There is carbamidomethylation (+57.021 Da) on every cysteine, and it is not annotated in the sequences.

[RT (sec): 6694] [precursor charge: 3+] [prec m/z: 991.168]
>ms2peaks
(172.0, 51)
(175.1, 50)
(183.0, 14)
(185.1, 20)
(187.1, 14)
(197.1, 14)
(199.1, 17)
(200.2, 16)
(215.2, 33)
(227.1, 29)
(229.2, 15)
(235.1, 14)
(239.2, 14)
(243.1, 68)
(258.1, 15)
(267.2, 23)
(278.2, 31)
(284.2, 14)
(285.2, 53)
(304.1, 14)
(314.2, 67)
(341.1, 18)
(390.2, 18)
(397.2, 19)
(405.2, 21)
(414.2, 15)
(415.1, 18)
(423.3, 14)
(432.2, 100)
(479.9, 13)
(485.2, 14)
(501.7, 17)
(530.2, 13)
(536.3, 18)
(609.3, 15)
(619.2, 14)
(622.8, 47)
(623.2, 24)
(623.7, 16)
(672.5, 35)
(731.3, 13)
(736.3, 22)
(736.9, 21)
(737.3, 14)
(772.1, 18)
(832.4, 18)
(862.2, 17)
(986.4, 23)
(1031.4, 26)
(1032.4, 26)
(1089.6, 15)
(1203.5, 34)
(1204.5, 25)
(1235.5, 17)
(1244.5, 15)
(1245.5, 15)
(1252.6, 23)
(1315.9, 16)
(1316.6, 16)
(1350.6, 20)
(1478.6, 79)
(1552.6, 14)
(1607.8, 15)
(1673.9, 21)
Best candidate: LEALHERHEEVQALLGDAQTIADQER
Match confidence: secure, 99%
Calculated monoisotopic mass: 2970.4795 Da
Explained intensity: 45%
Bonds covered: 15 of 25
Residues the ladder does not order: L1-E2, L4-H8, G16-D17, A18-Q19, I21-D23
Peak assignments:
175.1 → y(1)
304.1 → y(2)
432.2 → y(3)
731.3 → y(6)
832.4 → y(7)
1031.4 → y(9)
1203.5 → y(11)
1316.6 → y(12)
243.1 → b(2)
314.2 → b(3)
986.4 → b(8)
1244.5 → b(10)
622.8 → b(10)^2+
672.5 → b(11)^2+
736.3 → b(12)^2+
772.1 → b(13)^2+
414.2 → y(3)-H2O
415.1 → y(3)-NH3
530.2 → y(4)-NH3
215.2 → a(2)
536.3 → a(5)
1204.5 → y(11) iso1
1245.5 → b(10) iso1

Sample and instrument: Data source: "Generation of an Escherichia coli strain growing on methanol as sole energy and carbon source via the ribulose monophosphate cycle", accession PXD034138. organism=Escherichia coli. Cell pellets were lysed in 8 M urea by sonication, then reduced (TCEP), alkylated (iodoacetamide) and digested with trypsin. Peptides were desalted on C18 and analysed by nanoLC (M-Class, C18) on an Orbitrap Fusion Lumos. Conditions of this sample: material: cells. Digested with trypsin. The instrument used was Orbitrap Fusion Lumos. Fragment tolerance: 0.5 m/z.